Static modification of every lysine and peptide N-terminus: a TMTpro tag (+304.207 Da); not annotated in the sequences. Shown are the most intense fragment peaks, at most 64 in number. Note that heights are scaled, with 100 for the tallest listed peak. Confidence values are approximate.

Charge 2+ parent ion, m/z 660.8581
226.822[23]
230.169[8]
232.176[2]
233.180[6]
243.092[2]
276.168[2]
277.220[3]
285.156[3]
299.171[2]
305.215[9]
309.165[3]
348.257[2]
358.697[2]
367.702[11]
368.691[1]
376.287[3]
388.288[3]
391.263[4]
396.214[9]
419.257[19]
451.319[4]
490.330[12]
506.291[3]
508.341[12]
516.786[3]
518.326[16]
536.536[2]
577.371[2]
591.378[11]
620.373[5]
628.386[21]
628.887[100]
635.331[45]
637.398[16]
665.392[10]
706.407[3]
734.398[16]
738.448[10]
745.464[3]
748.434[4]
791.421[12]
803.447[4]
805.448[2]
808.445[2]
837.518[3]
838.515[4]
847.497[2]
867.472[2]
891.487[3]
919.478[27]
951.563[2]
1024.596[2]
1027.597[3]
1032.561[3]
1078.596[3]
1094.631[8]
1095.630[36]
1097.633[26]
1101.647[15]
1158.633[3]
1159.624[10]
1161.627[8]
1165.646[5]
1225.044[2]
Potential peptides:
#1 GGSEVGQLVGN | 0.99
Precursor mass error: +0.8 ppm | Matched intensity: 25% | Bonds covered: 7 of 10 | Termini: one end was not made by the enzyme
Peak annotations: 419.257 is b2+; 506.291 is b3+; 635.331 is b4+; 734.398 is b5+; 791.421 is b6+; 919.478 is b7+; 1032.561 is b8+; 391.263 is a2+; 706.407 is a5+; 891.487 is a7+; 285.156 is VGQ internal; 299.171 is GQL internal; 305.215 is whole tag

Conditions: Digestion protease: trypsin. The mass spectrometer was Orbitrap Fusion Lumos.